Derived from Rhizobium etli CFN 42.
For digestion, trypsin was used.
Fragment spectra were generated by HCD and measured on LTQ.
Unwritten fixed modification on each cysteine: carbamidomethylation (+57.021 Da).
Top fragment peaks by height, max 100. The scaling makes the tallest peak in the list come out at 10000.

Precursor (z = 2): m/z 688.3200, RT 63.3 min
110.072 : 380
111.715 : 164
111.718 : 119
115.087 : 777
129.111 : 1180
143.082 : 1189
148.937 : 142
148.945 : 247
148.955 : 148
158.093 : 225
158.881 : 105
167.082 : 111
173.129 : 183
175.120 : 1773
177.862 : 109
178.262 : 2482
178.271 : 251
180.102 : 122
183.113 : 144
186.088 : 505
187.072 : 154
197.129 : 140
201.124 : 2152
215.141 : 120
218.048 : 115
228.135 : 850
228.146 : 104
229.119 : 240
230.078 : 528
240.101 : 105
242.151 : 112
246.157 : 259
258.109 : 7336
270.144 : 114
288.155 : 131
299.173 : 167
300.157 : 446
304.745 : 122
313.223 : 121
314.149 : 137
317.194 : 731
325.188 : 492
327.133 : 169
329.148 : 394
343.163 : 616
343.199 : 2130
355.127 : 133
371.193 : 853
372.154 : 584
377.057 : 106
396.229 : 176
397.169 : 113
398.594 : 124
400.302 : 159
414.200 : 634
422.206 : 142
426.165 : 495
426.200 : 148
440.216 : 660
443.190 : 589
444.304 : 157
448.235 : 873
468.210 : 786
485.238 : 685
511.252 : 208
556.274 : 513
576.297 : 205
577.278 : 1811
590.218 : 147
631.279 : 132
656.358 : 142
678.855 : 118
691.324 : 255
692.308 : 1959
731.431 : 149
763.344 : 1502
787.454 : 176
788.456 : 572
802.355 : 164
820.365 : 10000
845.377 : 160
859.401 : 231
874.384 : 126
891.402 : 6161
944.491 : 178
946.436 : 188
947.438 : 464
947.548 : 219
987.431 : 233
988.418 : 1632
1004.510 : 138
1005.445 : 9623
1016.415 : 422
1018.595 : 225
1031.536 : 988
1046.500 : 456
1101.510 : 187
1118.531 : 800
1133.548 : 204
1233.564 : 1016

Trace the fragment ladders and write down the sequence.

With a charge of 2+, the precursor at m/z 688.3200 amounts to 1374.625 Da as a neutral molecule.

y series read C-terminus first; origin at water plus a proton (19.018):
y1 175.120: +156.102 = R
y2 246.157: +71.037 = A
y3 317.194: +71.037 = A
y4 448.235: +131.041 = M
y5 577.278: +129.043 = E
y6 692.308: +115.030 = D
y7 763.344: +71.036 = A
y8 820.365: +57.021 = G
y9 891.402: +71.037 = A
y10 1005.445: +114.043 = N
y11 1118.531: +113.086 = L/I
y12 1233.564: +115.033 = D
The gap from the last y ion to the whole peptide (MH+) is 142.07, which corresponds to perhaps A + A

b series, reading in from the N-terminus, initial value a proton (1.007):
b2 143.082: +142.075 = perhaps A + A
b3 258.109: +115.027 = D
b4 371.193: +113.084 = L/I
b5 485.238: +114.045 = N
b6 556.274: +71.036 = A

That gives [142.075]DLNAGADEMAAR; these steps do not settle the rest. L stands for leucine or isoleucine, which have the same mass.

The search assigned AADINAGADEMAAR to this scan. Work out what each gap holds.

AA weighs 142.074, for the gap of 142.075.
The peptide's calculated mass is 1374.620 Da.

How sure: near certain, 99%
Peaks accounted for: 820.37 = y8, 1005.45 = y10, 258.11 = b3, 891.40 = y9, 201.12 = internal-DI-CO, 343.20 = a4, 692.31 = y6, 577.28 = y5, 175.12 = y1, 988.42 = y10-NH3, 763.34 = y7, 143.08 = b2, 1233.56 = y12, 448.24 = y4, 371.19 = b4, 228.14 = internal-IN, 1118.53 = y11, 468.21 = b5-NH3, 115.09 = a2, 317.19 = y3, 485.24 = b5, 414.20 = internal-ADIN, 343.16 = internal-DIN, 556.27 = b6, 186.09 = internal-NA, 300.16 = internal-ADI, 246.16 = y2, 229.12 = internal-DI, 987.43 = y10-H2O, 158.09 = y1-NH3, 1101.51 = y11-NH3, 299.17 = internal-INA, 802.36 = y8-H2O, 187.07 = internal-AD, 314.15 = internal-NAGA, 874.38 = y9-NH3, 240.10 = b3-H2O, 228.15 = y2-H2O